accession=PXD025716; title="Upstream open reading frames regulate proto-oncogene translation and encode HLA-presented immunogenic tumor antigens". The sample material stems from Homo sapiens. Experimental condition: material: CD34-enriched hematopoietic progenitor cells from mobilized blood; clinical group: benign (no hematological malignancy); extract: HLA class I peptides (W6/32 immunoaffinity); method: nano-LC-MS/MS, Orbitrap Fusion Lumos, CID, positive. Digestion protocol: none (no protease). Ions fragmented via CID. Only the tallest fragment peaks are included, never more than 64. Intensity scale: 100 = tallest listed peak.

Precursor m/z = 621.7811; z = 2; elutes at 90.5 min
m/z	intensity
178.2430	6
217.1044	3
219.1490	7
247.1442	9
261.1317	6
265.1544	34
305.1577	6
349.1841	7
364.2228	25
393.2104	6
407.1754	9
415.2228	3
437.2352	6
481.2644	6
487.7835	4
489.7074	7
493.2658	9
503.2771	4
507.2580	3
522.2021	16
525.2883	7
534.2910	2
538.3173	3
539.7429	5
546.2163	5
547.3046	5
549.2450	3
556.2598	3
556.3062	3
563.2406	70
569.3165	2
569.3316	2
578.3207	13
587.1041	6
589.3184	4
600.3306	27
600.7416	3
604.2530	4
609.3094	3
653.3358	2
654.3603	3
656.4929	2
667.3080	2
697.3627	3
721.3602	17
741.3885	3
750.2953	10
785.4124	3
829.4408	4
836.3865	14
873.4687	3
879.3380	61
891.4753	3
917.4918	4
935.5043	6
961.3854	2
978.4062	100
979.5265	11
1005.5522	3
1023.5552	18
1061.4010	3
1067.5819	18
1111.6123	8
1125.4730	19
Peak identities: y2 +FV = 265.1544, y3 +V = 364.2228, y4 +E = 493.2658, y6 +PM = 721.3602, y7 +D = 836.3865, b3 +FMQ = 407.1754, b4 +D = 522.2021, b6 +PM = 750.2953, b7 +E = 879.3380, b8 +V = 978.4062, b9 +F = 1125.4730, y2-H2O = 247.1442, b8-NH3 = 961.3854
Possible peptides:
1) FMQDPMEVFV: 99%
Source protein: ATP-dependent RNA helicase DDX39A (DDX39A, O00148)
Location: 241-250
Species: Homo sapiens
Neutral mass: 1241.548 Da
Residues whose order the peaks leave open: F1-Q3, P5-M6